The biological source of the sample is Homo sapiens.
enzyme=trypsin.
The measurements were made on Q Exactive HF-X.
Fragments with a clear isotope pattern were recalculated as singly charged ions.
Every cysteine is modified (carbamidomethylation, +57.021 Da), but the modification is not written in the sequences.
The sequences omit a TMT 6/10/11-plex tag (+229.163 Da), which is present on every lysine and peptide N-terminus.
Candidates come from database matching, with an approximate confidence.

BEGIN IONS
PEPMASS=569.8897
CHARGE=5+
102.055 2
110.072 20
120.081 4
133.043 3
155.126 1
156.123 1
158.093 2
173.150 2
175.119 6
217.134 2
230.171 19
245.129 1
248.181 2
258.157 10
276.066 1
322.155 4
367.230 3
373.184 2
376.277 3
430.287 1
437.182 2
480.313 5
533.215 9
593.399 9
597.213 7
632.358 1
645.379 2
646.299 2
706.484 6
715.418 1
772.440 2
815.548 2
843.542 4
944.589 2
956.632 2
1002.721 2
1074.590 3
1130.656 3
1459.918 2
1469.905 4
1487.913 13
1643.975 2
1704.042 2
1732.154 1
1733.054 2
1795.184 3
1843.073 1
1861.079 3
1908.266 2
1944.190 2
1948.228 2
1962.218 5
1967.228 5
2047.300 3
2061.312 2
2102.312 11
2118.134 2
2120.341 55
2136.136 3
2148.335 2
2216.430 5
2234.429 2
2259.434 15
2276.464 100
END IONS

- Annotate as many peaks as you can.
  - 175.119: y1+
- 322.155: y2+
- 437.182: y3+
- 597.213: y4+
- 367.230: b1+
- 480.313: b2+
- 593.399: b3+
- 706.484: b4+
- 843.542: b5+
- 944.589: b6+
- 1130.656: b8+
- 1487.913: b9+
- 1861.079: b12+
- 2136.136: b14+
- 158.093: y1-NH3+
- 258.157: y2-CH4SO+
- 373.184: y3-CH4SO+
- 533.215: y4-CH4SO+
- 646.299: y5-CH4SO+
- 1469.905: b9-H2O+
- 1843.073: b12-H2O+
- 2118.134: b14-H2O+
- 815.548: a5+
- 1459.918: a9+
- 645.379: int TGEK
- 102.055: immonium E
- 110.072: immonium H
- 120.081: immonium F
- 133.043: immonium C(cam)
- 230.171: whole tag

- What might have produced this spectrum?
  1. HILIHTGEKPFECDICDM(+15.99)R (firm)

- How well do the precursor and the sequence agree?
  Referenced to the computed m/z of 569.8898, the error is -0.2 ppm.

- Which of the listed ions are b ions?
  b1, b2, b3, b4, b5, b6, b8, b9, b12 and b14.